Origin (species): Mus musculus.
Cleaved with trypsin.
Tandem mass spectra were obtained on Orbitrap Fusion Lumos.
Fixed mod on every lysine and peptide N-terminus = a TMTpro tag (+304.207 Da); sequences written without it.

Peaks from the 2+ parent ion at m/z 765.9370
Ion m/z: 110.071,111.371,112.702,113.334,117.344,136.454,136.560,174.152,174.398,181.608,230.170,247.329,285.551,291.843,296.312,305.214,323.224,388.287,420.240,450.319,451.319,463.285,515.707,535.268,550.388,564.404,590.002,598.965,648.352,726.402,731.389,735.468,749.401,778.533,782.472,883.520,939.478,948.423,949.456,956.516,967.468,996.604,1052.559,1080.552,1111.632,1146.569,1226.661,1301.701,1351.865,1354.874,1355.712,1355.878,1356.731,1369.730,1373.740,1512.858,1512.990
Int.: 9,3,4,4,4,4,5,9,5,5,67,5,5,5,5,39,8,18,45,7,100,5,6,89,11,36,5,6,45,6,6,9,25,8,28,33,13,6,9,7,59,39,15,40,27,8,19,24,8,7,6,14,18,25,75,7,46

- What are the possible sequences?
  DDLTW[+31.9898]LK
Confidence: probable, 90%

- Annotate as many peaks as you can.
  451.319: y1
564.404: y2
782.472: y3
883.520: y4
996.604: y5
1111.632: y6
420.240: b1
535.268: b2
648.352: b3
749.401: b4
967.468: b5
1080.552: b6
731.389: b4-H2O
949.456: b5-H2O
939.478: a5
1052.559: a6
305.214: cleaved tag

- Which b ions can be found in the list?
  b1, b2, b3, b4, b5 and b6.

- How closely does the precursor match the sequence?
  Theory gives m/z 765.9366; the error is then +0.5 ppm.